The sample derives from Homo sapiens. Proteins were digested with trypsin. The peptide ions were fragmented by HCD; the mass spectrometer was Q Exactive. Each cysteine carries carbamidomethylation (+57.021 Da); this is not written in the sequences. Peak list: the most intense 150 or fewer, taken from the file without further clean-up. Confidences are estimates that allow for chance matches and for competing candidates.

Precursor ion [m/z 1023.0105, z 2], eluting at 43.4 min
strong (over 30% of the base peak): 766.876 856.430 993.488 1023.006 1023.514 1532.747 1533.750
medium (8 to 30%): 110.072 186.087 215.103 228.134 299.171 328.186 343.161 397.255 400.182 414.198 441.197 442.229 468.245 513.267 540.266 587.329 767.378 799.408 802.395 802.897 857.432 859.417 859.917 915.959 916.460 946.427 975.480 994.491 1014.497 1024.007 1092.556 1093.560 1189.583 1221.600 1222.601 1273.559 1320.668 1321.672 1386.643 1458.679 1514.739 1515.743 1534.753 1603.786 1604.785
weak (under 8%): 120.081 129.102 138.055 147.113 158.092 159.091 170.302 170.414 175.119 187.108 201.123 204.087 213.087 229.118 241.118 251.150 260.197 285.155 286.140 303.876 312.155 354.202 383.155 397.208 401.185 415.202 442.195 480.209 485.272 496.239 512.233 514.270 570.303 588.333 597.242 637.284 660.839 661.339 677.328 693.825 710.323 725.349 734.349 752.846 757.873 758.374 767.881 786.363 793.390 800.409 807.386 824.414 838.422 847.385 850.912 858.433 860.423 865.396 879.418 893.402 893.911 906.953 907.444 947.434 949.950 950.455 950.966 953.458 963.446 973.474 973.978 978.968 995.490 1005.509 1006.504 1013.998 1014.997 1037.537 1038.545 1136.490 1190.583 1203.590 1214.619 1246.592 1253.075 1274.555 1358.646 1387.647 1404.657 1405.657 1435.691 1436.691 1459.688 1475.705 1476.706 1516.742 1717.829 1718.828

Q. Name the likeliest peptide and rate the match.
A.
1. VDINAPDVEVHGPDW(+3.99)HLK 90%

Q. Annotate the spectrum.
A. [(110.072, "immonium H"), (129.102, "y1-H2O"), (147.113, "y1"), (158.092, "internal-NA-CO"), (159.091, "immonium W"), (186.087, "internal-NA"), (187.108, "a2"), (201.123, "internal-DI-CO"), (213.087, "internal-PD"), (215.103, "b2"), (228.134, "internal-IN"), (229.118, "internal-DI"), (251.150, "internal-HL"), (260.197, "y2"), (299.171, "internal-INA"), (312.155, "internal-PDV"), (328.186, "b3"), (343.161, "internal-DIN"), (397.255, "y3"), (414.198, "internal-DINA"), (415.202, "internal-DINA iso1"), (441.197, "internal-PDVE"), (442.229, "b4"), (485.272, "a5"), (496.239, "b5-NH3"), (513.267, "b5"), (514.270, "b5 iso1"), (540.266, "internal-PDVEV"), (570.303, "y4-NH3"), (587.329, "y4"), (588.333, "y4 iso1"), (660.839, "y11(2+)"), (661.339, "y11(2+) iso1"), (677.328, "internal-PDVEVH"), (725.349, "b7"), (757.873, "y13-H2O(2+)"), (758.374, "y13-H2O(2+) iso1"), (766.876, "y13(2+)"), (767.378, "y13(2+) iso1"), (767.881, "y13(2+) iso2"), (793.390, "y14-H2O(2+)"), (799.408, "y6"), (800.409, "y6 iso1"), (802.395, "y14(2+)"), (802.897, "y14(2+) iso1"), (807.386, "b8-NH3"), (824.414, "b8"), (838.422, "y7-H2O"), (856.430, "y7"), (857.432, "y7 iso1"), (858.433, "y7 iso2"), (859.417, "y15(2+)"), (859.917, "y15(2+) iso1"), (860.423, "y15(2+) iso2"), (906.953, "y16-H2O(2+)"), (907.444, "y16-NH3(2+)"), (915.959, "y16(2+)"), (916.460, "y16(2+) iso1"), (949.950, "b17(2+)"), (950.455, "b17(2+) iso1"), (953.458, "b9"), (973.474, "y17(2+)"), (973.978, "y17(2+) iso1"), (975.480, "y8-H2O"), (993.488, "y8"), (994.491, "y8 iso1"), (995.490, "y8 iso2"), (1013.998, "prec-H2O(2+)"), (1014.497, "prec-NH3(2+)"), (1014.997, "prec-NH3(2+) iso1"), (1023.006, "prec(2+)"), (1023.514, "prec(2+) iso1"), (1024.007, "prec(2+) iso2"), (1092.556, "y9"), (1093.560, "y9 iso1"), (1189.583, "b11"), (1190.583, "b11 iso1"), (1203.590, "y10-H2O"), (1221.600, "y10"), (1222.601, "y10 iso1"), (1320.668, "y11"), (1321.672, "y11 iso1"), (1435.691, "y12"), (1436.691, "y12 iso1"), (1458.679, "b14"), (1459.688, "b14 iso1"), (1514.739, "y13-H2O"), (1515.743, "y13-H2O iso1"), (1516.742, "y13-H2O iso2"), (1532.747, "y13"), (1533.750, "y13 iso1"), (1534.753, "y13 iso2"), (1603.786, "y14"), (1604.785, "y14 iso1"), (1717.829, "y15"), (1718.828, "y15 iso1")]